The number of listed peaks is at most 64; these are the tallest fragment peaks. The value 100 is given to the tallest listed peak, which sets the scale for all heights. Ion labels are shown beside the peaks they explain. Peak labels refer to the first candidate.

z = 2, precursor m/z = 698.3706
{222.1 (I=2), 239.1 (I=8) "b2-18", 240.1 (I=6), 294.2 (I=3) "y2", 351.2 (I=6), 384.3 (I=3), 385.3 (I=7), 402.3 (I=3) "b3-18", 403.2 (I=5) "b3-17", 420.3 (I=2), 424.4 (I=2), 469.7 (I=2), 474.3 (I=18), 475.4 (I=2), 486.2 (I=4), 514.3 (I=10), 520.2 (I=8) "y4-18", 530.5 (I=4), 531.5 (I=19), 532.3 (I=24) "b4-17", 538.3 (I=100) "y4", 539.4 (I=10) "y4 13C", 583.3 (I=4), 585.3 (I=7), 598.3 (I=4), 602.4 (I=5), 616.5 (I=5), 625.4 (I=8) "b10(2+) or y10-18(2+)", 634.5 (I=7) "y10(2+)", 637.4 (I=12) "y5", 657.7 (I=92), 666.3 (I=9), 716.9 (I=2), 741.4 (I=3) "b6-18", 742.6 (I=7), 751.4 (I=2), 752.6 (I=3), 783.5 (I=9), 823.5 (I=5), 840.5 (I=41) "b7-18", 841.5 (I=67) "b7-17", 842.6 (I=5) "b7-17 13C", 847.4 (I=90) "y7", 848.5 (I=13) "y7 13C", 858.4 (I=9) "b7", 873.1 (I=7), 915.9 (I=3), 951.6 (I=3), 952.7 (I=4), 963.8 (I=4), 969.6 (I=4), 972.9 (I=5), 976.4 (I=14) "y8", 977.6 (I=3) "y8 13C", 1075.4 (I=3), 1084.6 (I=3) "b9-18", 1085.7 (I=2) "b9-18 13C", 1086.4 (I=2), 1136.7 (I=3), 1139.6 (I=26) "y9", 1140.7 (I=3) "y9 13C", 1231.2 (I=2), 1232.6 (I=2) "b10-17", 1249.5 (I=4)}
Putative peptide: QKYEPLVPM(ox)FK (99%)
Modifications: oxidation on M9 | Formula: C66H102N14O17S | Monoisotopic mass: 1394.7268 Da | Precursor mass error: -0.1 ppm | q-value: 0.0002 | From protein: Ribonuclease R (rnr, O32231) | Observed mass: 1394.727 Da

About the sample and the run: The specimen is from Bacillus subtilis subsp. subtilis str. 168. The study looks for new ribosome rescue factors in Bacillus subtilis and identifies YlmH as a ribosome-associated quality control factor. Proteomics of anti-FLAG pull-downs (YlmH-FLAG, other tagged proteins and an untagged control) confirmed that YlmH co-purifies with 50S ribosomal subunit proteins. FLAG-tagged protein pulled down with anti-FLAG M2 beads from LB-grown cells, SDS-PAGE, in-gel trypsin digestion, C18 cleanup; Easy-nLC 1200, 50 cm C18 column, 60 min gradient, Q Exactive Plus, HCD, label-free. Sample details: strain: 168; material: cells; medium: LB; extract: anti-FLAG affinity pull-down, in-gel tryptic digest. The proteins had been digested by trypsin. Measurements were performed with Q Exactive Plus as the instrument. Fragment masses are of low resolution, good to about 0.5 m/z.